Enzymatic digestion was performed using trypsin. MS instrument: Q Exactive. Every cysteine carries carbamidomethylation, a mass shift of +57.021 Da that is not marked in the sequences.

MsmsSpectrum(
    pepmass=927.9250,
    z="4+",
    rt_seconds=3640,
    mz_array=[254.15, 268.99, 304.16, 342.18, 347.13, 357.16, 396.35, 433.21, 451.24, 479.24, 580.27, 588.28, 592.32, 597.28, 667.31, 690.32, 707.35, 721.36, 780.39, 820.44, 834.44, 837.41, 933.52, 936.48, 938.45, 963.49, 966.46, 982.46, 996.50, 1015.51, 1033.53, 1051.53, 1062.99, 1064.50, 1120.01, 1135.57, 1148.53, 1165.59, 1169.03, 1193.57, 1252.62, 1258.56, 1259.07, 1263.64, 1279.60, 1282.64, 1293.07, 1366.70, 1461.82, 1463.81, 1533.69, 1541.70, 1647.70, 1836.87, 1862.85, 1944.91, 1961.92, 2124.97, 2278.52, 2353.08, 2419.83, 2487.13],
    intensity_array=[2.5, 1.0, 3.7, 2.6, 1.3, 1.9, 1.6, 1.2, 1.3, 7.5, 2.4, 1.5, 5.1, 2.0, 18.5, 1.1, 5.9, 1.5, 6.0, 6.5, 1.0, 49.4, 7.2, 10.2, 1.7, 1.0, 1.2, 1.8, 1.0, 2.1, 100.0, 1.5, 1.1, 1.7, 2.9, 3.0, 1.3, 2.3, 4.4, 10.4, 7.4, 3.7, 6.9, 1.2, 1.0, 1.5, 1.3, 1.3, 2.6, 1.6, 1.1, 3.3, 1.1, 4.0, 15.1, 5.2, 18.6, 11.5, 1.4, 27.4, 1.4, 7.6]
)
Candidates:
* NNIHIDLLSDQTSCHNVYNGGYCPVGISFEER, probability 99%
Mods: only the fixed ones
Precursor mass error: -0.6 ppm
Backbone bonds with an ion: 23 of 31
Peak labels: y9 (1033.53) | y7 (837.41) | b21 (2353.08) | b17 (1961.92) | y5 (667.31) | b16 (1862.85) | b18 (2124.97) | y10 (1193.57) | y8 (936.48) | b4 (479.24) | b8 (933.52) | b22++ isotope (1259.07) | b7 (820.44) | y6 (780.39) | b6 (707.35) | b17-NH3 (1944.91) | b5 (592.32) | b22++ (1258.56) | y2 (304.16) | b10 (1135.57) | b19++ (1120.01) | b3 (342.18) | PVG internal (254.15) | y4 (580.27) | y10++ (597.28) | CPV internal (357.16) | y10-H2O++ (588.28) | a4 (451.24) | b20++ (1148.53) | y3 (433.21) | b11 (1263.64) | b18++ (1062.99) | b6-NH3 (690.32)